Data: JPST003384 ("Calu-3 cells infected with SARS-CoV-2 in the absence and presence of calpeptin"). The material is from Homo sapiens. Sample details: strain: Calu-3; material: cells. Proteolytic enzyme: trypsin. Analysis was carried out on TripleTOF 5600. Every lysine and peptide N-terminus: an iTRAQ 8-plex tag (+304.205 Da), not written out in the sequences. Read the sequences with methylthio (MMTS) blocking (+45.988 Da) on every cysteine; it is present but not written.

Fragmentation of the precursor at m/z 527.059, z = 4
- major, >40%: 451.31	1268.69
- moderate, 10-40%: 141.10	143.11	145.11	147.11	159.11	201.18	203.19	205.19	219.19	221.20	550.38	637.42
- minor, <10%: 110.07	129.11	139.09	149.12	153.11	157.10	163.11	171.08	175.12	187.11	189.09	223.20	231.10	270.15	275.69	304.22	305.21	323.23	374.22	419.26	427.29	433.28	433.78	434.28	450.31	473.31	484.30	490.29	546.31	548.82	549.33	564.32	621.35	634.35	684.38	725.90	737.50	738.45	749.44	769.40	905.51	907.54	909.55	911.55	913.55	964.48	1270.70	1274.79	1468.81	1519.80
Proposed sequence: KETEGDVTSVK - near certain
PTMs: only the fixed ones
Monoisotopic mass: 2104.2144 Da
Backbone bonds with an ion: 9 of 10
Protein: T-complex protein 1 subunit theta (CCT8, P50990)
Species: Homo sapiens
Measured neutral mass: 2104.207 Da
Stretches of unproven order: G5-D6
Annotated peaks: {"275.69": "y2^2+", "305.21": "intact tag", "419.26": "y5^2+", "433.78": "b2^2+", "451.31": "y1", "484.30": "b3^2+", "548.82": "b4^2+", "550.38": "y2", "637.42": "y3", "684.38": "b7^2+", "725.90": "b8-18^2+", "737.50": "b1", "738.45": "y4", "1268.69": "b6", "1468.81": "b8"}